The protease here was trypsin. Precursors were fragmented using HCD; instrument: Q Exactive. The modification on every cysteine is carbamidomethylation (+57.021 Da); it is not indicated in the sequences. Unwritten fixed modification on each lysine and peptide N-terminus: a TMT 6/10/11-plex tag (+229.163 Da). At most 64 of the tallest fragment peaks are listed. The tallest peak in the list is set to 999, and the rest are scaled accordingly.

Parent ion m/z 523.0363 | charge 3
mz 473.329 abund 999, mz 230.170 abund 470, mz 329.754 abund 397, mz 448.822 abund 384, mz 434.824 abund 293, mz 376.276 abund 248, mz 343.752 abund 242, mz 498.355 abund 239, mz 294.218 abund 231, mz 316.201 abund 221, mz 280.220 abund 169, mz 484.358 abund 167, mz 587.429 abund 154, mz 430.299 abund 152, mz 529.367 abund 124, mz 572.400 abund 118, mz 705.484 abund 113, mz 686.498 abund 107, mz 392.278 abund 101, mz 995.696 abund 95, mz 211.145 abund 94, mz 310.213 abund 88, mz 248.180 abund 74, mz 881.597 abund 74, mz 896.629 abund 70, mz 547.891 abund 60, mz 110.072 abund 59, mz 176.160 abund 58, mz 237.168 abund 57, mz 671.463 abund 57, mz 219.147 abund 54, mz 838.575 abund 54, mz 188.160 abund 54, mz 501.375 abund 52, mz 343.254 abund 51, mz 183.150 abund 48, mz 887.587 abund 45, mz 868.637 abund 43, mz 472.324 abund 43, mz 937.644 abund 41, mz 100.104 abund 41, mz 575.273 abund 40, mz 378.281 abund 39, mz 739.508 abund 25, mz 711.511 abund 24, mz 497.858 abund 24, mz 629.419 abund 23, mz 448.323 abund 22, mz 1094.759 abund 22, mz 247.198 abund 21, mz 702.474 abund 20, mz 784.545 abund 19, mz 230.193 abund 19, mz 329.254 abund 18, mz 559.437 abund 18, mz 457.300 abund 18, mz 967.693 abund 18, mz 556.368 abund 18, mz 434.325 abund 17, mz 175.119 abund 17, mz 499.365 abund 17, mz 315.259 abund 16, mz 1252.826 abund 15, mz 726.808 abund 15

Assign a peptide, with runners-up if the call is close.
1) KVPLVVPK, firm

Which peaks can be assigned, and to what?
473.329 y2, 230.170 cleaved tag, 448.822 b4++, 376.276 y1, 343.752 b2++, 498.355 b5++, 294.218 b1++, 587.429 b1, 572.400 y3, 686.498 b2, 392.278 b3++, 995.696 b5, 211.145 int PL, 310.213 int VPL, 881.597 y6, 896.629 b4, 547.891 b6++, 237.168 y2++, 671.463 y4, 183.150 int PL-CO, 868.637 a4, 1094.759 b6, 784.545 y5, 559.437 a1

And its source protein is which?
Titin (TTN, Q8WZ42), residues 11660 to 11667.

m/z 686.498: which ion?
The signal at m/z 686.498 corresponds to b2, namely the first 2 residues (KV), charge 1+.

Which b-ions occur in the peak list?
b1, b2, b3, b4, b5 and b6.

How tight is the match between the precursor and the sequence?
m/z (calc) = 523.0353; error = +1.9 ppm.